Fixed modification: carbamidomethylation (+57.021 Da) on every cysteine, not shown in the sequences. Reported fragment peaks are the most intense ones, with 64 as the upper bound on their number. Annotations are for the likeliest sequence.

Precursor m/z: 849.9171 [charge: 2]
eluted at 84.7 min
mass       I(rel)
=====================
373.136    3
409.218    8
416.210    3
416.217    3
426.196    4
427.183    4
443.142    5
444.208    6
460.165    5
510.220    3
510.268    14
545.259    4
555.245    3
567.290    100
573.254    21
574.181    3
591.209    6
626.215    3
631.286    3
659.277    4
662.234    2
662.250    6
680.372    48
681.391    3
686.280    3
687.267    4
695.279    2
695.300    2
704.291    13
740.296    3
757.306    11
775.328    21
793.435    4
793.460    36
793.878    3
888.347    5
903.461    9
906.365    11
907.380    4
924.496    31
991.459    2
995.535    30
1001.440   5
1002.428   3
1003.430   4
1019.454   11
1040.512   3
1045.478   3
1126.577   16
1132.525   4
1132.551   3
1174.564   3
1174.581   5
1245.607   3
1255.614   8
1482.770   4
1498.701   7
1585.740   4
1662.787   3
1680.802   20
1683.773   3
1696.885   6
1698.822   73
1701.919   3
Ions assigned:
m/z 409.218: y3 +SFR
m/z 510.268: y4 +T
m/z 567.290: y5 +G
m/z 680.372: y6 +I
m/z 793.460: y7 +L
m/z 924.496: y8 +M
m/z 995.535: y9 +A
m/z 1126.577: y10 +M
m/z 1255.614: y11 +E
m/z 1498.701: y13 +NE
m/z 1585.740: y14 +S
m/z 444.208: b4
m/z 573.254: b5 +E
m/z 704.291: b6 +M
m/z 775.328: b7 +A
m/z 906.365: b8 +M
m/z 1019.454: b9 +L
m/z 1132.525: b10 +I
m/z 426.196: b4-18
m/z 427.183: b4-17
m/z 555.245: b5-18
m/z 686.280: b6-18
m/z 687.267: b6-17
m/z 1001.440: b9-18
m/z 1002.428: b9-17
m/z 416.210: a4
m/z 545.259: a5
m/z 991.459: a9
m/z 1698.822: precursor
m/z 373.136: int(NEE)
m/z 460.165: int(SNEE)
Likeliest peptide: LSNEEMAMLIGTSFR
Estimated confidence: firm, 99%
Chemical formula: C72H119N19O24S2 | Calculated mass: 1697.8117 Da | Error: +4.7 ppm | Backbone bonds with an ion: 11 of 14 | Order not fixed by the main ion series: N3-E4, S13-R15

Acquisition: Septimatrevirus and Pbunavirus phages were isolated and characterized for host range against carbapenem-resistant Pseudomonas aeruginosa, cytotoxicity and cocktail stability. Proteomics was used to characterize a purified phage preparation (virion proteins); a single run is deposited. Digestion of the proteins employed trypsin. Instrument = timsTOF HT.